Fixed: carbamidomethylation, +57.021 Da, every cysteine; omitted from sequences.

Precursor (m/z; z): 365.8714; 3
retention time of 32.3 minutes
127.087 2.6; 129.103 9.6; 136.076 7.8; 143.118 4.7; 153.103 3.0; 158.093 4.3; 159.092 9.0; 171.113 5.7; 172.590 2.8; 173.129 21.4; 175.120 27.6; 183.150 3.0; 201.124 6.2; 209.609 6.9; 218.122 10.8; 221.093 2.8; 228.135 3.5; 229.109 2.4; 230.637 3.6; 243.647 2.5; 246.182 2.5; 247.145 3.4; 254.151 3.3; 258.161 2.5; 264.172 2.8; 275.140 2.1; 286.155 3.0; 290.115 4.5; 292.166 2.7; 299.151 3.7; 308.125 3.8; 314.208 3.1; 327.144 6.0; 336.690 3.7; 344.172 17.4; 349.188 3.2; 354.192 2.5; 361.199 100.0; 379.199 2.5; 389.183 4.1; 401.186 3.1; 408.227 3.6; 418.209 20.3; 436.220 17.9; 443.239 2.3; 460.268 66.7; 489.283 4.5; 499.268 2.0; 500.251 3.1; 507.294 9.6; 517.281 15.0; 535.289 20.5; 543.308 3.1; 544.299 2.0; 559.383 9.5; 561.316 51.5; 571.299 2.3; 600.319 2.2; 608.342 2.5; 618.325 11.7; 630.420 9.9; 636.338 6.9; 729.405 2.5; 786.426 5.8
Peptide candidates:
1. KYGSVTVWR, firm, 99%
Mods: none | Theoretical neutral mass: 1094.5873 Da | Error: +4.6 ppm | Matched intensity: 80% | Bonds covered: 7 of 8 | Taxon: Homo sapiens | Neutral mass: 1094.592 Da | Residues the ladder does not order: K1-Y2
Assigned peaks: {"175.120": "y1", "361.199": "y2", "460.268": "y3", "230.637": "y3(2+)", "561.316": "y4", "292.166": "b2", "349.188": "b3", "436.220": "b4", "535.289": "b5", "636.338": "b6", "158.093": "y1-NH3", "344.172": "y2-NH3", "172.590": "y2-NH3(2+)", "443.239": "y3-NH3", "543.308": "y4-H2O", "729.405": "y6-H2O", "786.426": "y7-H2O", "275.140": "b2-NH3", "418.209": "b4-H2O", "209.609": "b4-H2O(2+)", "517.281": "b5-H2O", "618.325": "b6-H2O", "264.172": "a2", "408.227": "a4", "507.294": "a5", "608.342": "a6", "173.129": "internal-VT-CO", "201.124": "internal-VT", "221.093": "internal-YG", "258.161": "internal-VW-CO", "286.155": "internal-VW", "290.115": "internal-YGS-H2O", "308.125": "internal-YGS", "136.076": "imm. Y", "159.092": "imm. W"}

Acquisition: Material from Homo sapiens was analysed. Digested with trypsin. Spectra were acquired by HCD fragmentation.